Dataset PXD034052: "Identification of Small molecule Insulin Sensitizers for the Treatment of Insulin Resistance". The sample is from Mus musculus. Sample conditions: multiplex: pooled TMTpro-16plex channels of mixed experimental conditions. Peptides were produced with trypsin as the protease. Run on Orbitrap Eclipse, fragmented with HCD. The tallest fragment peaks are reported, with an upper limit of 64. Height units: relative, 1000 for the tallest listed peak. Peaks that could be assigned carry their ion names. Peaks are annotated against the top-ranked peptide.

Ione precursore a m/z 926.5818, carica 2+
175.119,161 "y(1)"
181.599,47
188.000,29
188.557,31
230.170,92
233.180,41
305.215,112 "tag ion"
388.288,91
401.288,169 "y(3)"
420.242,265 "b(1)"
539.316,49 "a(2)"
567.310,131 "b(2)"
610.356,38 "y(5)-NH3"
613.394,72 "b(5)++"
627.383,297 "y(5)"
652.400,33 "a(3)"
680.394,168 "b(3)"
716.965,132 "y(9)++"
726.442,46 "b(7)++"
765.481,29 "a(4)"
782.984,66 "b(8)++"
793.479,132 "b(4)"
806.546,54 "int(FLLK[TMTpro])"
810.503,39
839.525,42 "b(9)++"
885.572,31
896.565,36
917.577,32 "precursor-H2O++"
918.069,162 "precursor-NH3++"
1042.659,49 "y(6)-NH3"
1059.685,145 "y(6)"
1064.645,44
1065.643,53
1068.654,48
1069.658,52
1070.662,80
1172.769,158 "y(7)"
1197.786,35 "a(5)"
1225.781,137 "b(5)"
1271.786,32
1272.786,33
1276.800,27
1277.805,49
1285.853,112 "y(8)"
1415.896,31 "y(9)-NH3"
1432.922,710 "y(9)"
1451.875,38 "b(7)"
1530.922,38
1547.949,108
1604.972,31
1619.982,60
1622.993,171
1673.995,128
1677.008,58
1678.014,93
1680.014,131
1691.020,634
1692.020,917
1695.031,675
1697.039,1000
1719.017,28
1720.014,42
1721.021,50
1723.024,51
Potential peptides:
- [TMTpro]-DFLLK[TMTpro]PELLR (prob. 99%)
Theoretical neutral mass: 1851.1479 Da | Mass error: +0.6 ppm | Explained intensity: 42% | Backbone bonds with an ion: 8 of 9 | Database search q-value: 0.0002 | Observed mass: 1851.149 Da | Residues whose order the peaks leave open: P6-E7